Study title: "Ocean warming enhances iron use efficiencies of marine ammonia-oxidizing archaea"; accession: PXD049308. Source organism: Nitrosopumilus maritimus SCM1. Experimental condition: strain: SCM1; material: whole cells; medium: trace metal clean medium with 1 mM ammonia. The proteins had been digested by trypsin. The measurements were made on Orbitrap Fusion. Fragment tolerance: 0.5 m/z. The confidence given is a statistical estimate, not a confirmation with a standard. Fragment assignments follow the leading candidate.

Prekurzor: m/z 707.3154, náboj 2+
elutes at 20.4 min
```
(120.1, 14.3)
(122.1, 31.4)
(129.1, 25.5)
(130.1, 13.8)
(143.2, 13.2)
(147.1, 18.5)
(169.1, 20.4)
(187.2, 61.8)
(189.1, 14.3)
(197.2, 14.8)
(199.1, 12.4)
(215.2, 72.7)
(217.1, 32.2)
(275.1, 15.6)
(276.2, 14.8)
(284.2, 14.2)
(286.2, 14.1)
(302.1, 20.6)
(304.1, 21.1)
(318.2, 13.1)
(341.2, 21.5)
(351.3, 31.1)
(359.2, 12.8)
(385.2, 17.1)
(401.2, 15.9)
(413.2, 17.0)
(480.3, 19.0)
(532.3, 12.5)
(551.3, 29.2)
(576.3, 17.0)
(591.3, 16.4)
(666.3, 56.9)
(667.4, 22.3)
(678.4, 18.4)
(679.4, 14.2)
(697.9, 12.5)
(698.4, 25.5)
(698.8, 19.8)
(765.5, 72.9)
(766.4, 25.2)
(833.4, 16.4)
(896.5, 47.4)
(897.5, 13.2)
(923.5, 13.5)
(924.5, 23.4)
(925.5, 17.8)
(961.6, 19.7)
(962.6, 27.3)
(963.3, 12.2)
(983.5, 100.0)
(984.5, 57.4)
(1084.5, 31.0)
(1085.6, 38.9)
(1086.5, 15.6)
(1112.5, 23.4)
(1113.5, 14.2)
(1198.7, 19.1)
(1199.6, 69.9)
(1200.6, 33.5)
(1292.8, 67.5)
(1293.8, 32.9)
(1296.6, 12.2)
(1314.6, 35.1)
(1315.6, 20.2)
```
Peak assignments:
120.1 immonium F
129.1 y1-18
147.1 y1
187.2 a2
197.2 b2-18
215.2 b2
284.2 b3-18
302.1 b3
351.3 y3
413.2 b4-18
480.3 y4
551.3 y5
666.3 y6
667.4 y6 iso1
698.4 p-18(2+)
765.5 y7
766.4 y7 iso1
896.5 y8
897.5 y8 iso1
983.5 y9
984.5 y9 iso1
1112.5 y10
1113.5 y10 iso1
1199.6 y11
1200.6 y11 iso1
1296.6 y12-18
1314.6 y12
1315.6 y12 iso1
ID: VDSESMVDAEGFK
ID confidence: 0.99
Elemental formula: C59H92N14O24S
Calculated monoisotopic mass: 1412.6130 Da
Error: +2.3 ppm
Intensity explained: 57%
Protein's organism: Nitrosopumilus maritimus
Observed mass: 1412.616 Da